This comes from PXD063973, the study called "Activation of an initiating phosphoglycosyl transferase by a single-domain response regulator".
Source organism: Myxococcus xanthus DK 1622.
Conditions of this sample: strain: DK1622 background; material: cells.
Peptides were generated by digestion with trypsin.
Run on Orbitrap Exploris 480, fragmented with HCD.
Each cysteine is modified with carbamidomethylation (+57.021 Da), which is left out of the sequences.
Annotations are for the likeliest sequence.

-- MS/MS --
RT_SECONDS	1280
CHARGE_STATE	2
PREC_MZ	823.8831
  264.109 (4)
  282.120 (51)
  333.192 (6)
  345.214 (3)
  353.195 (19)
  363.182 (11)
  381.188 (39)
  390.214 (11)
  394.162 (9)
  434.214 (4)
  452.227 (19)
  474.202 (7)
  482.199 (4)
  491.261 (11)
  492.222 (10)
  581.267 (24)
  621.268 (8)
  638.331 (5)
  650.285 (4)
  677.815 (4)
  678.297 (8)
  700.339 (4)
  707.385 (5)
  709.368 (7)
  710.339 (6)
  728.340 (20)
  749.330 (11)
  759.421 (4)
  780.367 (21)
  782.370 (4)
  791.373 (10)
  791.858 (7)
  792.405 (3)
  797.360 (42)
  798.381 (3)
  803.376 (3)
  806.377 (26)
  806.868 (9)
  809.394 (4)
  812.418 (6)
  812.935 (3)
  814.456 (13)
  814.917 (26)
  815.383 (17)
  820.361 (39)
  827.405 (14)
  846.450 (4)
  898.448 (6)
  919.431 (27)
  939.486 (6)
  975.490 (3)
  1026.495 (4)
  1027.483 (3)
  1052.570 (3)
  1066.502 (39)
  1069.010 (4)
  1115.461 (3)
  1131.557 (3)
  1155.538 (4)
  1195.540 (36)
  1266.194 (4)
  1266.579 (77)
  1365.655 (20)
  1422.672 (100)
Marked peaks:
264.109	b3-H2O
282.120	b3
353.195	a4
363.182	y3
381.188	b4
434.214	b5-H2O
452.227	b5
492.222	y4
581.267	b6
621.268	y5
700.339	a7
728.340	b7
749.330	y6
780.367	y14^2
809.394	b8-H2O
820.361	y7
827.405	b8
898.448	b9
919.431	y8
1026.495	b10
1066.502	y9
1155.538	b11
1195.540	y10
1266.579	y11
1365.655	y12
1422.672	y13
Peptide candidates:
* SHGVAEFVAQEEMGR (very strong)
Protein: Peptidase, S9B (Dipeptidyl peptidase IV) subfamily (MXAN_6038, Q1CZK0)
Position in protein: 203-217